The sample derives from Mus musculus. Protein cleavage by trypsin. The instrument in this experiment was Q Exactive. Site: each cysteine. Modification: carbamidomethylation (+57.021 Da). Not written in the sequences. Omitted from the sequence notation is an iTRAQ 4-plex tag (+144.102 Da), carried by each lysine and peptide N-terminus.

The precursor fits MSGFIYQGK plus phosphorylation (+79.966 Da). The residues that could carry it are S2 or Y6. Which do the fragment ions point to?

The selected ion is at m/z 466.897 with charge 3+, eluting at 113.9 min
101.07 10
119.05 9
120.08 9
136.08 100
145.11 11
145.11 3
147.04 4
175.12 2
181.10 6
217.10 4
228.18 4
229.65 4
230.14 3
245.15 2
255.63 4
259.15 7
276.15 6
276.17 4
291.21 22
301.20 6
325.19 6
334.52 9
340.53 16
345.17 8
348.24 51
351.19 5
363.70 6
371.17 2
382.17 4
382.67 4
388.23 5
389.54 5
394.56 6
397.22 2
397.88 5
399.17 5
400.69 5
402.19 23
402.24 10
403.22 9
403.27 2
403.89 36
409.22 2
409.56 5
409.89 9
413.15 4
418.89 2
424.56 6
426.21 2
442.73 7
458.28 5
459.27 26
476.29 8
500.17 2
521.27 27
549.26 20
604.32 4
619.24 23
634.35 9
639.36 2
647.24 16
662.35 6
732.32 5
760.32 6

ion(s): y_4 at 639.36, b_4 at 647.24 and b_5 at 760.32 | fits: S2 | does not fit: Y6. Site assignment: S2 (MS[Phospho]GFIYQGK).

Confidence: 99%
Ions assigned:
  291.21 y_1
  348.24 y_2
  476.29 y_3
  639.36 y_4
  276.15 b_1
  500.17 b_3
  647.24 b_4
  760.32 b_5
  458.28 y_3-18
  459.27 y_3-17
  230.14 y_3-17(2+)
  345.17 b_2-98
  402.19 b_3-98
  549.26 b_4-98
  662.35 b_5-98
  619.24 a_4
  732.32 a_5
  101.07 Imm-Q
  120.08 Imm-F
  136.08 Imm-Y
  145.11 whole tag